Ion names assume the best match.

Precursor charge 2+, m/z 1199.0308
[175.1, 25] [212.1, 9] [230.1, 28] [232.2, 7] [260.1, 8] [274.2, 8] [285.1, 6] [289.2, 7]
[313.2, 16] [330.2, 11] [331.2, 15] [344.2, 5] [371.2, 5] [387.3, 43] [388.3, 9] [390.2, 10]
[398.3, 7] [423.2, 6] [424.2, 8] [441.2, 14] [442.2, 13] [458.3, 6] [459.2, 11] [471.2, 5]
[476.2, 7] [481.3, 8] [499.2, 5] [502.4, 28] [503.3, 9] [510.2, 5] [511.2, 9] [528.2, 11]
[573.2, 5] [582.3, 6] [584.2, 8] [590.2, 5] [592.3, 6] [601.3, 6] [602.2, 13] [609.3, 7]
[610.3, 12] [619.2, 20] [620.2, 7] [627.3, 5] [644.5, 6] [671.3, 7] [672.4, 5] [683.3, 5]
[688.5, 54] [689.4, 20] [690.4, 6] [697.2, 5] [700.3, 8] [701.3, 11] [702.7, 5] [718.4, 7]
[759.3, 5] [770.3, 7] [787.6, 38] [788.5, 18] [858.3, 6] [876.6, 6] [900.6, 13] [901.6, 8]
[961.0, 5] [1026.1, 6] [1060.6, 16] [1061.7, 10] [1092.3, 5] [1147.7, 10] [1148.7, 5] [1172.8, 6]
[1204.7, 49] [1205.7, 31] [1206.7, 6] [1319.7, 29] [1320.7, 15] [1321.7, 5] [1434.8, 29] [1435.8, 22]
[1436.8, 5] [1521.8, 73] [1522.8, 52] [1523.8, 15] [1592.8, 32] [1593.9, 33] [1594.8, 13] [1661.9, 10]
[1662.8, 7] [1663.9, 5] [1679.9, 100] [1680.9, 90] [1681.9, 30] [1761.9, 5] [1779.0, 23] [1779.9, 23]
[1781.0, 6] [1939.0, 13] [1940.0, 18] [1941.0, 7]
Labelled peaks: 175.1 (y1), 212.1 (b2-H2O), 230.1 (b2), 274.2 (y2), 313.2 (b3-H2O), 331.2 (b3), 387.3 (y3), 388.3 (y3 M+1), 441.2 (b4-H2O), 459.2 (b4), 502.4 (y4), 503.3 (y4 M+1), 601.3 (b5-H2O), 602.2 (b5-NH3), 619.2 (b5), 620.2 (b5 M+1), 688.5 (y5), 689.4 (y5 M+1), 700.3 (b6-H2O), 701.3 (b6-NH3), 718.4 (b6), 787.6 (y6), 788.5 (y6 M+1), 858.3 (b8-H2O), 876.6 (b8), 900.6 (y7), 901.6 (y7 M+1), 961.0 (y17-H2O²⁺), 1060.6 (y8), 1061.7 (y8 M+1), 1147.7 (y9), 1148.7 (y9 M+1), 1204.7 (y10), 1205.7 (y10 M+1), 1319.7 (y11), 1320.7 (y11 M+1), 1434.8 (y12), 1435.8 (y12 M+1), 1521.8 (y13), 1522.8 (y13 M+1), 1592.8 (y14), 1593.9 (y14 M+1), 1661.9 (y15-H2O), 1679.9 (y15), 1680.9 (y15 M+1), 1761.9 (y16-NH3), 1779.0 (y16), 1779.9 (y16 M+1), 1939.0 (y17), 1940.0 (y17 M+1)
Match: DNTQC[Carbamidomethyl]VSASDDGSC[Carbamidomethyl]IVWDLVR 99%
Mods: carbamidomethylation on C5 and carbamidomethylation on C14
Elemental formula: C97H153N29O38S2
Mass error: +4.1 ppm
Cleavages seen: 19 of 20
Neutral mass: 2396.047 Da
Order not shown by the fragments: D1-N2

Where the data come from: The sample was prepared from Trypanosoma brucei. Conditions of this sample: strain: procyclic form 29-13; material: mitochondrial extract; extract: streptavidin pulldown of biotinylated proteins; genotype: RESC8-TurboID, RESC14 RNAi. Peptides were produced with trypsin as the protease. Spectra were recorded on Orbitrap Fusion Lumos using HCD fragmentation. Expect fragment mass errors of up to 0.5 m/z.